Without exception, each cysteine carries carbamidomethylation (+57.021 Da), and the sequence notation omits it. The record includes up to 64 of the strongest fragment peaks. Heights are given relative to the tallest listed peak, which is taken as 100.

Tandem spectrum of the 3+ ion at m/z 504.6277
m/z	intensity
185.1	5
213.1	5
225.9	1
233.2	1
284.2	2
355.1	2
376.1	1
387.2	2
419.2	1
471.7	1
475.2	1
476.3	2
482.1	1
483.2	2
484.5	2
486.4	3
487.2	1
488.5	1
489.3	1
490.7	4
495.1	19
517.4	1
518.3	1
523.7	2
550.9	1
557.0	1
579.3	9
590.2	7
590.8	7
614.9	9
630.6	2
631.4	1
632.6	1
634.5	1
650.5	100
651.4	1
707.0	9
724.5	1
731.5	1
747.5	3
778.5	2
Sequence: VLAAGVIDGRNIWK
Match probability: 99%
Modifications: none | Formula: C69H114N20O18 | Precursor mass error: -0.5 ppm | Bond coverage: 6 of 13 | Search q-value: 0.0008 | Protein match: 5-methyltetrahydropteroyltriglutamate--homocysteine methyltransferase (metE, P80877)
Peaks accounted for: 387.2 -> y_6++ | 579.3 -> y_10++ | 614.9 -> y_11++ +A | 650.5 -> y_12++ +A | 707.0 -> y_13++ +L | 213.1 -> b_2+ +VL | 590.8 -> b_12++ | 185.1 -> a_2+

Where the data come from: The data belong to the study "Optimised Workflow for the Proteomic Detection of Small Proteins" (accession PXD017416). Source organism: Bacillus subtilis subsp. subtilis str. 168. Sample conditions: strain: 168 trp+; material: cells (intracellular proteins); extract: Lys-C digest; method: LTQ Orbitrap Elite, CID. The fragments were produced by CID. Fragment masses are of low resolution, good to about 0.5 m/z.